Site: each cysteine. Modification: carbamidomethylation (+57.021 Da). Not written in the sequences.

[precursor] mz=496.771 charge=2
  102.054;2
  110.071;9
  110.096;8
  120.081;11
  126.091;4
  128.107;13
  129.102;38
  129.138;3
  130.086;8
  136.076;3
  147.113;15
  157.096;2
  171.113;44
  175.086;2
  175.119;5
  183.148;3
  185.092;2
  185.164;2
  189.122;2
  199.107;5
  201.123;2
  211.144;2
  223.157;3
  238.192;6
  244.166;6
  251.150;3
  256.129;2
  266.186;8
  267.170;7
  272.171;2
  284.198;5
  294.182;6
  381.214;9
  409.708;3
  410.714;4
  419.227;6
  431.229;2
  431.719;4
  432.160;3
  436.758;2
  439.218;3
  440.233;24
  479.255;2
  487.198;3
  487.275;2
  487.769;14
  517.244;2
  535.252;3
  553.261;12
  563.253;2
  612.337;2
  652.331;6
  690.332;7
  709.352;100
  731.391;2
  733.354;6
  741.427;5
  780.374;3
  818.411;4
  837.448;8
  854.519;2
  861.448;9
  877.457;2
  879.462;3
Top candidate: (+42.01)-LKGVGDSFK
Confidence: 0.90
Elemental formula: C45H73N11O14
Matched intensity: 56%
Protein match: Hypoxia up-regulated protein 1 (HYOU1, Q9Y4L1)
Protein positions: 521-529
Taxon: Homo sapiens
Marked peaks: y7 709.35; y1-H2O 129.10; y1 147.11; precursor-H2O^2 487.77; a1 128.11; y5 553.26; imm. F 120.08; y3 381.21; y8 837.45; b2-H2O 266.19; y1-NH3 130.09; b2-NH3 267.17; y8^2 419.23; y6 652.33; y2 294.18; b2 284.20; y8-NH3^2 410.71; y5-H2O 535.25; internal GV 157.10; b6 612.34

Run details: Taxonomy: Homo sapiens. Enzymatic digestion was performed using trypsin. Precursors were fragmented using HCD.